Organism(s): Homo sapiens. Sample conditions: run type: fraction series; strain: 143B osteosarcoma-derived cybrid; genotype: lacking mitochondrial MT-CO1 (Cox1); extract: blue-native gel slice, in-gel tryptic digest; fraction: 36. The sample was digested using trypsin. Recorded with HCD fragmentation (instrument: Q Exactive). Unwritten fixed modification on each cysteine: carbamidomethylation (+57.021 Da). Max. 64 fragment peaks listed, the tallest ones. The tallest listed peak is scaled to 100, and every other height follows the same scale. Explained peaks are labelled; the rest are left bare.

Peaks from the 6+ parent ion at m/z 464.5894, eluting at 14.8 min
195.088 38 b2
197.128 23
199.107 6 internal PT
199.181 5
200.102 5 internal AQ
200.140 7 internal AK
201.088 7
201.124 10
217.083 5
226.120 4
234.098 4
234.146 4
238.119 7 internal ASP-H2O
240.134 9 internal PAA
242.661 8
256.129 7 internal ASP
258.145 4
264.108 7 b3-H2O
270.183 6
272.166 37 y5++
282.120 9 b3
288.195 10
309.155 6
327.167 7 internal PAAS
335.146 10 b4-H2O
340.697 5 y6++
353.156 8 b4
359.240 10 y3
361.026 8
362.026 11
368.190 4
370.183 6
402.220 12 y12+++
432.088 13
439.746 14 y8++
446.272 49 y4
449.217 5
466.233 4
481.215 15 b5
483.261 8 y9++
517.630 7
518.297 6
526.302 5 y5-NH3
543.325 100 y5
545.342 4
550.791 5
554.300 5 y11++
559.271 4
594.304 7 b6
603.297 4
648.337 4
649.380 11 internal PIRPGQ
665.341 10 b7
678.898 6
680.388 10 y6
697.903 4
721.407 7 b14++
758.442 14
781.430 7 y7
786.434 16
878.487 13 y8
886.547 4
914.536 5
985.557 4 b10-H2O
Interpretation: GHSAQIAKPIRPGQHPAASPTHPSAIR
How sure: firm, 99%
Elemental formula: C121H196N42O34 | Bond coverage: 16 of 26 | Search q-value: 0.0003 | Protein: Kinesin-1 heavy chain (KIF5B, P33176) | Species: Homo sapiens | Stretches of unproven order: G1-H2, K8-Q14, A25-R27